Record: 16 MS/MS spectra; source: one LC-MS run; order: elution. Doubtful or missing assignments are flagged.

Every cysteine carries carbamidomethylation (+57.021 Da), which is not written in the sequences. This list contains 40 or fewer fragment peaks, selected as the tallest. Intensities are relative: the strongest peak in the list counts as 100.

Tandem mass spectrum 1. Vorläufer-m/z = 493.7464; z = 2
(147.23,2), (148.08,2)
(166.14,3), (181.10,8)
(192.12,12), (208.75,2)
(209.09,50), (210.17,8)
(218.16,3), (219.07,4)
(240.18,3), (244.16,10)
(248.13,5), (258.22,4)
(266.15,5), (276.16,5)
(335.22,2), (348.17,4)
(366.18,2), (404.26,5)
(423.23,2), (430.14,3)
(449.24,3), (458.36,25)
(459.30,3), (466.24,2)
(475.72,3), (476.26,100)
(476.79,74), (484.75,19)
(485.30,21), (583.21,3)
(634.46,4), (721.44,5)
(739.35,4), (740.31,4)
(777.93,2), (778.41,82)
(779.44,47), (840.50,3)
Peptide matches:
1) AHGSTEGVTK [99%]
Ion assignments:
y(8)	778.41
b(2)	209.09
y(8) isotope	779.44
y(9)++	458.36
precursor-H2O++	484.75
b(2)-NH3	192.12
a(2)	181.10
b(3)	266.15
y(4)	404.26
b(8)	739.35
y(6)	634.46
b(9)	840.50
b(6)	583.21
b(4)-H2O	335.22
y(1)	147.23

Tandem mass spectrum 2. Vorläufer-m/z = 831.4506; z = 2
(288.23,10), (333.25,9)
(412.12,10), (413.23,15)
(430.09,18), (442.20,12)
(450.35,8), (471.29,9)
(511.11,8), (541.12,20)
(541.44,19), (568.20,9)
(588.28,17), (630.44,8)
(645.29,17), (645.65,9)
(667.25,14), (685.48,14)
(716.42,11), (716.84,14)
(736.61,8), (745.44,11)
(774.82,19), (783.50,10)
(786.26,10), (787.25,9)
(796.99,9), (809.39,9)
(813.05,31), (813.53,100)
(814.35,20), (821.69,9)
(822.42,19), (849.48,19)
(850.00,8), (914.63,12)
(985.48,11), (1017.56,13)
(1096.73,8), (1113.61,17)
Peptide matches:
1) LAAGHVQATPAPAQTTK [99%]
Ion assignments:
y(8)	813.53
y(8) isotope	814.35
precursor-H2O++	822.42
b(9)	849.48
y(11)	1113.61
y(6)	645.29
b(11)	1017.56
y(9)	914.63
y(7)	716.42
y(10)	985.48
b(12)-H2O or y(11)-NH3	1096.73
b(5)	450.35

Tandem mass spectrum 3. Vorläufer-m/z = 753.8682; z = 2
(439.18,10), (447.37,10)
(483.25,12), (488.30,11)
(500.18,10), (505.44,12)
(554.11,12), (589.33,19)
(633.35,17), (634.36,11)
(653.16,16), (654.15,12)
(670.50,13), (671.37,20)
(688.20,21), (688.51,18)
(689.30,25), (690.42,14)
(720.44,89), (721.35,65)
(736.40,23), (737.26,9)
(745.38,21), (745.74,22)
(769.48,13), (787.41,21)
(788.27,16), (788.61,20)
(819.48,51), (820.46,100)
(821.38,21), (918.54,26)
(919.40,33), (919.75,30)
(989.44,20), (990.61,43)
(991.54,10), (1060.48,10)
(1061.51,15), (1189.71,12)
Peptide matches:
1) SSGSQAAVVSQDATAK [90%]
Ion assignments:
y(7)	720.44
y(8)	819.48
y(9)	918.54
b(9)	787.41
y(10)	989.44
b(8)-NH3	671.37
b(7)	589.33
b(8)	688.51
y(6)	633.35
b(9)-H2O	769.48
y(5)	505.44
y(5)-NH3	488.30
b(5)	447.37
b(6)-H2O	500.18
y(11)	1060.48

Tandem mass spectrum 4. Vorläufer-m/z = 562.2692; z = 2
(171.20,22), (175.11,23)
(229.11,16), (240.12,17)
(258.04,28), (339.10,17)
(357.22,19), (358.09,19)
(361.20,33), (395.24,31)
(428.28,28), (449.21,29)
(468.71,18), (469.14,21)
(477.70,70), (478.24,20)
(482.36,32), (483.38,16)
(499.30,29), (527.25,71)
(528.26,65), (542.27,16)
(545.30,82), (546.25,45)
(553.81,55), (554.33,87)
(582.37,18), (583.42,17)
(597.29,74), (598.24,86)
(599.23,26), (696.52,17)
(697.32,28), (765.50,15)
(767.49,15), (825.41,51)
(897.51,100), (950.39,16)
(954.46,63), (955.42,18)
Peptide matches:
1) AVEQVDSGYR [99%]
Ion assignments:
y(5)	597.29
b(5) or y(9)++	527.25
y(8)++	477.70
y(4)	482.36
y(3)	395.24
a(5)	499.30
b(4)	428.28
y(1)	175.11
b(2)	171.20

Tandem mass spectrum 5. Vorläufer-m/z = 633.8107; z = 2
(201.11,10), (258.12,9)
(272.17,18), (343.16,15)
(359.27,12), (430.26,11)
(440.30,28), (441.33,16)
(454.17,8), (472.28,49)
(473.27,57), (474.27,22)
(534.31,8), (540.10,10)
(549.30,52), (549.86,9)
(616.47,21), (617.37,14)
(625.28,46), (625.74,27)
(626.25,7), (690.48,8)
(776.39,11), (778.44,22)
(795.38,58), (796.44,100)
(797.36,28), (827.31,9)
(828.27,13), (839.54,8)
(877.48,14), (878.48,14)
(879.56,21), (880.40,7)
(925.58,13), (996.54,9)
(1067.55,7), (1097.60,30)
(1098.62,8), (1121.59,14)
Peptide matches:
1) AEAAEPEEPPVK [90%]
Ion assignments:
y(7)	795.38
b(5)	472.28
precursor-H2O++	625.28
y(4)	440.30
y(7)-NH3	778.44
b(3)	272.17
b(4) or y(3)	343.16
b(2)	201.11
b(8)	827.31
b(5)-H2O	454.17

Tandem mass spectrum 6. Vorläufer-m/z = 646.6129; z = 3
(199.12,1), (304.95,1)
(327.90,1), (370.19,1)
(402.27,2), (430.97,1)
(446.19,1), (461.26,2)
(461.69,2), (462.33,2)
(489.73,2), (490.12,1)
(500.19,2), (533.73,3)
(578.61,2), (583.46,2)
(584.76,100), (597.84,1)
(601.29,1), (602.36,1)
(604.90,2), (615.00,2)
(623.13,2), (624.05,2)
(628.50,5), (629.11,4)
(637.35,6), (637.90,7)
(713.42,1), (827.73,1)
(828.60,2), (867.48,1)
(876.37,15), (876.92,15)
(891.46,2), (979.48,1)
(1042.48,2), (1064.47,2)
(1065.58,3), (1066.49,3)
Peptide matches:
1) ADPDDTDDTTPADIGPGHK [90%]
Ion assignments:
y(17)+++	584.76
y(17)++	876.37
y(18)+++	623.13
y(12)++	604.90

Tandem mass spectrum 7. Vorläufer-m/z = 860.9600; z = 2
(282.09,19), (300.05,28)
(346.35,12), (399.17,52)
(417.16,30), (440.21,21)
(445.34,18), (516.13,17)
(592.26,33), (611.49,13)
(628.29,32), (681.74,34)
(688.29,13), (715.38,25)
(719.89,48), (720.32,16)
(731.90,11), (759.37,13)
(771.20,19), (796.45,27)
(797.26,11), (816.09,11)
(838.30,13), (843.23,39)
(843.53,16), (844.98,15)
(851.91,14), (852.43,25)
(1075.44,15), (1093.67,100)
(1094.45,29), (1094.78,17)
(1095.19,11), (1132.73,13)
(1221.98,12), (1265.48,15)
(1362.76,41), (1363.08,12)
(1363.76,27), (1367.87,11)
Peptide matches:
1) VSTAPATPVTPASTPPAR [90%]
Ion assignments:
y(11)	1093.67
y(14)	1362.76
y(14)++	681.74
y(6) or b(7)	628.29
y(8)	796.45
y(4)	440.21
precursor-H2O++	851.91
y(8) isotope	797.26

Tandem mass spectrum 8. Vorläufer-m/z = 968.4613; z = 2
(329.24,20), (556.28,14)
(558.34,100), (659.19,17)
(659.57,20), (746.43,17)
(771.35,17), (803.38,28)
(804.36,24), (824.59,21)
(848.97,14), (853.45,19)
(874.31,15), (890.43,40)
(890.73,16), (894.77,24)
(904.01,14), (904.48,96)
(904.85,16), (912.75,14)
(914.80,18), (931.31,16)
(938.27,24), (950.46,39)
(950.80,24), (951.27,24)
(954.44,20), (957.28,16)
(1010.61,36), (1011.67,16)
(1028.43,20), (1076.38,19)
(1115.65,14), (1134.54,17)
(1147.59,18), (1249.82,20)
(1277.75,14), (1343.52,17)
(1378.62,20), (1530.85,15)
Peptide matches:
1) EASLEASTASVSGSTPGSAAR [90%]
Ion assignments:
y(6)	558.34
y(10)	890.43
y(9)	803.38
b(11)-H2O	1028.43
b(15)	1378.62
y(12)	1076.38
y(13)	1147.59
y(7)	659.19
b(8)-H2O	771.35
y(8)	746.43
y(20)++	904.01

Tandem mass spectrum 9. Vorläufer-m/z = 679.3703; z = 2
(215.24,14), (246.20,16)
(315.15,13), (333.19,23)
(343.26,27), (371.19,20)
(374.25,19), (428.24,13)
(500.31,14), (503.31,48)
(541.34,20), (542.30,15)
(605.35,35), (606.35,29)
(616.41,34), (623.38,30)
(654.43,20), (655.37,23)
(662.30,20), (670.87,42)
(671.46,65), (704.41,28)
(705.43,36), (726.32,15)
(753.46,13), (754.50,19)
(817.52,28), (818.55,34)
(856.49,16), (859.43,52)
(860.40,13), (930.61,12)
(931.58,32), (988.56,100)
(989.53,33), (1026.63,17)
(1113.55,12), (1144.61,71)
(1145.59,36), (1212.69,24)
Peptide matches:
1) AQDILLVNSASAR [99%]
Ion assignments:
precursor-H2O++	670.87
y(6)	605.35
y(8)	817.52
y(7)	704.41
y(3)	333.19
b(6)	654.43
b(5)	541.34
y(10)-NH3	1026.63
y(2)	246.20
b(4)	428.24
b(7)	753.46
b(3)	315.15
y(9)	930.61

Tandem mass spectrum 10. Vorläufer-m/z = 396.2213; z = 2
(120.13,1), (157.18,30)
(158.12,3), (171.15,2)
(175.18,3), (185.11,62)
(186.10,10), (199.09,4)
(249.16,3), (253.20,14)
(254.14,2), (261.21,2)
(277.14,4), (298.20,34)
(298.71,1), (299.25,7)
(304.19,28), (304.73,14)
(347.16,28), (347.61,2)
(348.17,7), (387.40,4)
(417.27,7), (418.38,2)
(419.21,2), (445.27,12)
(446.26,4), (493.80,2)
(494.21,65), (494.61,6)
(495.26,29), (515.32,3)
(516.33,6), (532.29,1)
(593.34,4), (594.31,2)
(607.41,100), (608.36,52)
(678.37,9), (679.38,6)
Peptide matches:
1) LAIFGDR [99%]
Ion assignments:
y(5)	607.41
y(4)	494.21
b(2)	185.11
y(5) isotope	608.36
b(3)	298.20
a(2) or y(1)-H2O	157.18
y(5)++	304.19
y(3)	347.16
b(4)	445.27
y(6)	678.37
a(4)	417.27
precursor-H2O++	387.40
b(4) isotope	446.26
y(1)	175.18

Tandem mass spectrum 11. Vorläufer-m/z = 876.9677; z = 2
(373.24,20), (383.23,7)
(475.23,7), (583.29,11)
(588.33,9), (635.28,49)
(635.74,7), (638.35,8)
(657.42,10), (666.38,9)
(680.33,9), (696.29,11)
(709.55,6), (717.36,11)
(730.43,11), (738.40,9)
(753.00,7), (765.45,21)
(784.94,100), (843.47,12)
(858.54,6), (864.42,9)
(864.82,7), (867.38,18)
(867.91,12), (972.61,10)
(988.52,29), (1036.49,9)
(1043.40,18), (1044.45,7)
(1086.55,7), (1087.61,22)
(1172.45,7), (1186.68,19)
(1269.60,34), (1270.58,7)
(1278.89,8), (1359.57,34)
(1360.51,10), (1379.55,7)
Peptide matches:
1) ALPGEVVVDGVEIQEAK [90%]
Ion assignments:
y(15)++	784.94
y(9)	988.52
y(10)	1087.61
b(8)	765.45
y(11)	1186.68
precursor-H2O++	867.91
y(6)	717.36
b(11)	1036.49
b(7)	666.38
y(5)	588.33
a(7)	638.35
y(4)	475.23

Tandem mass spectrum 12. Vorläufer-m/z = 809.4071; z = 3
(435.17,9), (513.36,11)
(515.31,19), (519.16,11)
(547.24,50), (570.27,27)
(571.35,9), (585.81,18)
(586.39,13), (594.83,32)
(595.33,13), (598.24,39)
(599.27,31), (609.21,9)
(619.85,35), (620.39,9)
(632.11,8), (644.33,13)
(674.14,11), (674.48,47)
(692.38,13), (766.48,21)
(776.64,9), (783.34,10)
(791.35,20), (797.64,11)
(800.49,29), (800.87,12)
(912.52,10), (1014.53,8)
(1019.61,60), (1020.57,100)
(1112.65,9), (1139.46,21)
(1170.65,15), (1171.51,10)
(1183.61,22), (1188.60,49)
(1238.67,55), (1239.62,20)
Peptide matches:
1) VPTVDGDVELNVPMGTQPSTTIR [60%]
2) something unlisted [40%]
Ion assignments:
b(20)++	1019.61
b(12)	1238.67
y(11)	1188.60
y(6)	674.48
b(12)++	619.85
y(11)++	594.83
b(11)++	570.27
b(11)	1139.46
b(12) isotope	1239.62
y(12)++	644.33
y(13)-H2O++	692.38
b(9)	912.52
b(8)	783.34

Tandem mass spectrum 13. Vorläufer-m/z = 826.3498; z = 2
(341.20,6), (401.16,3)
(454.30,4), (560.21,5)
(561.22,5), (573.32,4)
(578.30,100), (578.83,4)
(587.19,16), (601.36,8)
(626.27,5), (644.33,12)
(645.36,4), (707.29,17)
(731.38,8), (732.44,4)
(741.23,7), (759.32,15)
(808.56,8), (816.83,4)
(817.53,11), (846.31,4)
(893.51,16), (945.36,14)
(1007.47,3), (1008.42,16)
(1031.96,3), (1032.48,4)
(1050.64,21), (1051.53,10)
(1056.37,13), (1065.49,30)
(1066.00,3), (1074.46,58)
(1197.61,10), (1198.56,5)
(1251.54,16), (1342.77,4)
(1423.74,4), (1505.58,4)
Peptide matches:
1) LDGDWGDWEPGNYK [99%]
Ion assignments:
y(5)	578.30
b(9)	1074.46
y(9)	1065.49
y(6)	707.29
b(5)	587.19
y(10)	1251.54
y(8)	1008.42
y(7)	893.51
b(7)	759.32
b(8)	945.36
b(9)-H2O	1056.37
b(6)	644.33
precursor-H2O++	817.53
a(7)	731.38
b(7)-H2O	741.23
y(5)-H2O	560.21
b(6)-H2O	626.27
y(12)	1423.74
b(13)	1505.58
b(6) isotope	645.36
b(4)	401.16

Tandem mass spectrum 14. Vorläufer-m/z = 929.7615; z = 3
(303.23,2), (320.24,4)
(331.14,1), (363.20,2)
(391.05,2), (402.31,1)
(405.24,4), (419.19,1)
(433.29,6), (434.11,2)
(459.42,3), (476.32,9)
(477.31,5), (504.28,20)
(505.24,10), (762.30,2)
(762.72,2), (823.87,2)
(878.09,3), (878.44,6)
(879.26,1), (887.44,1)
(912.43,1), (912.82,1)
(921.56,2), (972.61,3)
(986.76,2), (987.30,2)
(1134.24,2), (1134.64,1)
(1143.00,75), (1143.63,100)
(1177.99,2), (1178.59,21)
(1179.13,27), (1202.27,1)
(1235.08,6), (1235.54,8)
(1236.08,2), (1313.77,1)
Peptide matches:
1) GVYLAPSQYEAGFM(+15.99)SLAHTDEDIEK [90%]
Ion assignments:
y(20)++ or b(21)++	1143.00
y(4) or b(5)	504.28
a(5)	476.32
b(4)	433.29
b(3)	320.24
a(4)	405.24
y(23)+++	878.09
y(20)+++	762.30
b(4) isotope	434.11

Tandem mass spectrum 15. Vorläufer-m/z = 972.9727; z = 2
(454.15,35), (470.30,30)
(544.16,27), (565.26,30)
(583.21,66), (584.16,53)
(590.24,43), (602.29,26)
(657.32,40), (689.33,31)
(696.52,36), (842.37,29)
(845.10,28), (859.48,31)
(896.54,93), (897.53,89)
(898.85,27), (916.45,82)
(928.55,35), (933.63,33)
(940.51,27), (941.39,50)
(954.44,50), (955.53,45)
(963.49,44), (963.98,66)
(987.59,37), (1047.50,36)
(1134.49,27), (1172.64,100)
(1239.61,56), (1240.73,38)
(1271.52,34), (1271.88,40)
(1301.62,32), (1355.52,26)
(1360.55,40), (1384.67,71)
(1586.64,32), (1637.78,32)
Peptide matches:
1) QSDDDIVNAANLVDTLNK [90%]
Ion assignments:
y(11)	1172.64
y(8)	916.45
y(13)	1384.67
precursor-H2O++	963.98
y(5)	590.24
y(12)	1271.88
y(9)	987.59
y(6)	689.33
b(5)-NH3	544.16
b(9)-H2O	940.51
b(13)	1355.52

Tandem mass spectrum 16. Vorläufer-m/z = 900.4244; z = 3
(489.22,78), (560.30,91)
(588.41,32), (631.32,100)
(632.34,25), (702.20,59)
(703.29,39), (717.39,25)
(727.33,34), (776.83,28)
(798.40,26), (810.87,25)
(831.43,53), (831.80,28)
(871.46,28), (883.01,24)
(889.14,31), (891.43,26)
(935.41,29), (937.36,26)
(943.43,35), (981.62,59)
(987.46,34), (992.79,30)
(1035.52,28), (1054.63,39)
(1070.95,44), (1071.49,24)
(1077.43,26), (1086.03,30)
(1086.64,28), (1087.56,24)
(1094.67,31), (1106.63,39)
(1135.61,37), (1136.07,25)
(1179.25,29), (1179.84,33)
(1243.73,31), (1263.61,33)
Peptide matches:
1) EAIAAAEAAQQAQLDAANMEAAADQAR [90%]
Ion assignments:
y(6)	631.32
y(5)	560.30
y(4)	489.22
y(8)	831.43
b(22)++	1070.95
b(11)	1054.63
b(8)	727.33
b(19)++	935.41
b(16)++	776.83
b(9)	798.40
y(6) isotope	632.34

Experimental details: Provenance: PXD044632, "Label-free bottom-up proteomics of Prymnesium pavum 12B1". Material from Prymnesium parvum was analysed. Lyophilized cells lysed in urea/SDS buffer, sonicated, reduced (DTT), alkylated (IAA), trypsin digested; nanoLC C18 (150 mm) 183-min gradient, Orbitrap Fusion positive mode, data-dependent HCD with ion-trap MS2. The sample: strain: 12B1; material: lyophilized cell pellet; extract: tryptic peptides (urea/SDS lysate). Peptides were produced with trypsin as the protease. Spectra from Orbitrap Fusion, fragmentation method CID. Low-resolution MS/MS; allow 0.5 m/z on fragment masses.